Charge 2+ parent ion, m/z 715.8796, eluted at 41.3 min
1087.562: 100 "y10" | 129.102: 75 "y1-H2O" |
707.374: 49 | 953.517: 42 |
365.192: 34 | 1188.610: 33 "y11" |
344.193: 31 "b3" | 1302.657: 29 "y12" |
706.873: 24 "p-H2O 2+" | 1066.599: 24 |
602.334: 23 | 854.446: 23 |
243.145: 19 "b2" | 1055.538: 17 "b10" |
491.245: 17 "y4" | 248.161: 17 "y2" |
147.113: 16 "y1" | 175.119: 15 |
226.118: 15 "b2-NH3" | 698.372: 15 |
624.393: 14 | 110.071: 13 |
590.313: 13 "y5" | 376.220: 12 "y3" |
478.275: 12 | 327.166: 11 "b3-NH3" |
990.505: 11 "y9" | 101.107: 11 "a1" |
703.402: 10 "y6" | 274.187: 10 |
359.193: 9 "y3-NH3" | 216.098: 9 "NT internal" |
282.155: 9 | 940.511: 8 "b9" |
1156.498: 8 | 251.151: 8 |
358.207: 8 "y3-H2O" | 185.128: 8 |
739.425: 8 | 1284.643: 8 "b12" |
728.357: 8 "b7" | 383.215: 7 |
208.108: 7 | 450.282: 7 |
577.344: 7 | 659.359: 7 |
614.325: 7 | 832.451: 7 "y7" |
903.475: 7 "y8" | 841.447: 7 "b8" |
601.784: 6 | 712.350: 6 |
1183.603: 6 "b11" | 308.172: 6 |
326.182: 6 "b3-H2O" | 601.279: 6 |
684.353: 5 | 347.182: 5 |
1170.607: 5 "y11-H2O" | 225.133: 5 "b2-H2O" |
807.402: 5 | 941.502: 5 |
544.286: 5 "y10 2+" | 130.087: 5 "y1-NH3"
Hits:
  KNTPSAEIVDQTK	secure, 99%
Modifications: none
Chemical formula: C60H103N17O23
Theoretical neutral mass: 1429.7413 Da
Explained intensity: 58%
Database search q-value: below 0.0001
Measured neutral mass: 1429.745 Da
Probably co-isolated: LNHLVDDKIHAR, 2+, precursor 715.90. Ions: y1 = 175.119; b3 = 365.192; y3 = 383.215; b4 = 478.275; b5 = 577.344; y5 = 624.393; y6 = 739.425; b7 = 807.402; y7 = 854.446; y8 = 953.517; y9 = 1066.599

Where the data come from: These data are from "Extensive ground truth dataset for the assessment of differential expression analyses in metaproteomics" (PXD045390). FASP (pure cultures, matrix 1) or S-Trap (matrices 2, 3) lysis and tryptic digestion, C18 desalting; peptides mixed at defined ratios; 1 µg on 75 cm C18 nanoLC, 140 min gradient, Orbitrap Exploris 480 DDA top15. Proteolytic enzyme: trypsin. Fragmentation: HCD; instrument: Orbitrap Exploris 480.